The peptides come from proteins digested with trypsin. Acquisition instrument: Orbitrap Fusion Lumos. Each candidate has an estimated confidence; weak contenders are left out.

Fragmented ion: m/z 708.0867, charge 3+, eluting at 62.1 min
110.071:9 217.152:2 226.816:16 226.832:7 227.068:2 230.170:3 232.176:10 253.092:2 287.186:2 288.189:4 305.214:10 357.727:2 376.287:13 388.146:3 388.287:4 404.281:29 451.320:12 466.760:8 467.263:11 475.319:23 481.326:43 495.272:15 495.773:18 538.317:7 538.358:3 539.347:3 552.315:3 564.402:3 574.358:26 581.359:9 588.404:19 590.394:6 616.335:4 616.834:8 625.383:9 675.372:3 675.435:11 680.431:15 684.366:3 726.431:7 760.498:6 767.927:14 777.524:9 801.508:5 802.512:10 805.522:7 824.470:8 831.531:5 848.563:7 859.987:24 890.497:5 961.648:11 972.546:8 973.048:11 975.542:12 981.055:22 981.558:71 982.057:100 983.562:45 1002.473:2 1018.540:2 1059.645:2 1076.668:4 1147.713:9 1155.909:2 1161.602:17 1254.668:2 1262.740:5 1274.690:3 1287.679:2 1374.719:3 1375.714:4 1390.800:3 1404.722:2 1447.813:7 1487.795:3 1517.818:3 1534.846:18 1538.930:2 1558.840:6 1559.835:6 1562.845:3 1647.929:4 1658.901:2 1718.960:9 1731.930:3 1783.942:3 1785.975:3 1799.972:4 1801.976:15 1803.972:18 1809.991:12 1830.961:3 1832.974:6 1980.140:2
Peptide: (+304.21)-VAISGQDADLAGIK(+304.21)R
Certainty: secure, 99%
Competing matches: none in contention
Mods: a TMTpro tag on the N-terminus and a TMTpro tag on K14 | Intensity explained: 38% | Bond coverage: 11 of 14 | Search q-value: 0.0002 | Neutral mass: 2121.238 Da
Identified fragments:
  305.214 tag ion
  376.287 a1
  388.146 internal-SGQD
  404.281 b1
  475.319 b2
  481.326 y6(2+)
  574.358 y8(2+)
  588.404 b3
  590.394 y2-NH3
  675.435 b4
  760.498 y4-NH3
  767.927 y12(2+)
  777.524 y4
  824.470 y13(2+)
  831.531 y5-NH3
  848.563 y5
  859.987 y14(2+)
  961.648 y6
  975.542 b7
  1059.645 y7-NH3
  1076.668 y7
  1147.713 y8
  1161.602 b9
  1262.740 y9
  1274.690 b10
  1390.800 y10
  1447.813 y11
  1517.818 y12-NH3
  1534.846 y12
  1647.929 y13
  1718.960 y14